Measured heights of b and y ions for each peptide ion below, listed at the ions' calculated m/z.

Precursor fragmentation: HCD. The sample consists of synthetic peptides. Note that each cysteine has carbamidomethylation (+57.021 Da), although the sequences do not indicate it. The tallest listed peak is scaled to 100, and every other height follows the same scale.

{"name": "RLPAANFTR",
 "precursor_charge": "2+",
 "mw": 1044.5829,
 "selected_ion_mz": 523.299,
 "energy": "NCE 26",
 "MZ": [175.119, 270.192, 388.706, 438.282, 623.362, 770.431, 776.405, 871.478, 889.489],
 "relInt": [74, 30, 28, 7, 16, 27, 100, 62, 74],
 "assignment": ["y_1", "b_2", "y_7²⁺", "b_4", "b_6", "b_7", "y_7", "b_8", "y_8"]}

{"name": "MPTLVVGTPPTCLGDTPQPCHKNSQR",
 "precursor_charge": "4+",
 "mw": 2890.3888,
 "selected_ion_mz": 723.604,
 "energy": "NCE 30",
 "MZ": [175.119, 229.101, 330.148, 385.207, 390.210, 443.232, 504.252, 513.749, 542.301, 599.942, 626.304, 632.347, 641.369, 665.976, 676.828, 698.327, 734.341, 762.852, 769.406, 799.438, 819.394, 899.410, 929.437, 949.933, 998.460, 1026.490, 1046.986, 1251.601, 1251.601, 1254.622, 1352.649],
 "relInt": [10, 5, 5, 2, 5, 11, 8, 33, 19, 3, 45, 9, 14, 9, 53, 100, 19, 97, 7, 35, 41, 24, 3, 13, 26, 36, 6, 6, 6, 3, 4],
 "assignment": ["y_1", "b_2", "b_3", "y_6²⁺", "y_3", "b_4", "y_4", "y_8²⁺", "b_5", "y_15³⁺", "y_10²⁺", "y_5", "b_6", "y_17³⁺", "y_11²⁺", "y_18³⁺", "y_12²⁺", "y_13²⁺", "y_6", "b_8", "y_14²⁺", "y_15²⁺", "y_7", "y_16²⁺", "y_17²⁺", "y_8", "y_18²⁺", "b_23²⁺", "y_10", "b_12", "y_11"]}

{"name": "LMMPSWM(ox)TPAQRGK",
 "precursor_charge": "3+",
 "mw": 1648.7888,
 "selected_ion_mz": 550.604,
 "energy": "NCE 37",
 "MZ": [147.113, 204.134, 245.132, 328.696, 360.235, 379.219, 452.737, 488.294, 545.777, 559.331, 589.293, 637.819, 656.384, 703.339, 757.432, 904.467, 1090.546, 1177.578, 1274.631],
 "relInt": [27, 4, 60, 6, 6, 2, 2, 7, 11, 10, 14, 38, 100, 8, 48, 25, 7, 13, 3],
 "assignment": ["y_1", "y_2", "b_2", "y_6²⁺", "y_3", "y_7²⁺", "y_8²⁺", "y_4", "y_9²⁺", "y_5", "y_10²⁺", "y_11²⁺", "y_6", "y_12²⁺", "y_7", "y_8", "y_9", "y_10", "y_11"]}